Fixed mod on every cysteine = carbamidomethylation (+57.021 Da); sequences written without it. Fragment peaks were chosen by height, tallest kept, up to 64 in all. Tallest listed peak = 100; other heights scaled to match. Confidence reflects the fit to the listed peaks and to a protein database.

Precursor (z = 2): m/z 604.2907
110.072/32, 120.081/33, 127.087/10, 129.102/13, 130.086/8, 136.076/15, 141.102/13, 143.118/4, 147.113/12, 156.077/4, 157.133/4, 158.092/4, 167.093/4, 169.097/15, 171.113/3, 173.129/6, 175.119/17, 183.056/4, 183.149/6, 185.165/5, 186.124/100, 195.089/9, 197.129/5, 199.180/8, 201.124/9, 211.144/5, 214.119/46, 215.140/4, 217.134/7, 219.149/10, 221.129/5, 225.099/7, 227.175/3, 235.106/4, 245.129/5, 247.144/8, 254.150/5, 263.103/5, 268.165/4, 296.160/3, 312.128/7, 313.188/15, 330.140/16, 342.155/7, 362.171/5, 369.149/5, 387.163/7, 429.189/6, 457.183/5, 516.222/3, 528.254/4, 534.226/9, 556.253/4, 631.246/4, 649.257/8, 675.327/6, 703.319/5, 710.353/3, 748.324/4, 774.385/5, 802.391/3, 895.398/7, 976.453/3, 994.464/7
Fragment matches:
330.140  y3+
387.163  y4+
534.226  y5+
649.257  y6+
748.324  y7+
895.398  y8+
994.464  y9+
214.119  b2+
313.188  b3+
312.128  y3-H2O+
369.149  y4-H2O+
516.222  y5-H2O+
631.246  y6-H2O+
976.453  y9-H2O+
296.160  b3-NH3+
186.124  a2+
167.093  int. GH-CO
195.089  int. GH
219.149  int. VF-CO
225.099  int. HS
235.106  int. DF-CO
247.144  int. VF
263.103  int. DF
342.155  int. FGH
362.171  int. FVD
429.189  int. FGHS
457.183  int. DFGH
110.072  imm H
120.081  imm F
What it could be:
#1 NVVFVDFGHSS (very strong, 99%)
Molecular formula: C55H78N14O17; Calculated mass: 1206.5669 Da; Mass error: -0.1 ppm; Neutral mass: 1206.567 Da; Termini: one end was not made by the enzyme; Order taken from the database: N1-V2, H9-S11

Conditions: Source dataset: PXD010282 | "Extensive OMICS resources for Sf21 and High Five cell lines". The study covers Spodoptera frugiperda and Trichoplusia ni. Sample conditions: strain: Sf21; material: cells; extract: tryptic peptides, high pH reversed-phase prefractionated; method: MaxQuant Andromeda peak list, HCD FTMS. Digest: trypsin. Processing: isotope clusters collapsed and converted to charge 1; other peaks left as measured.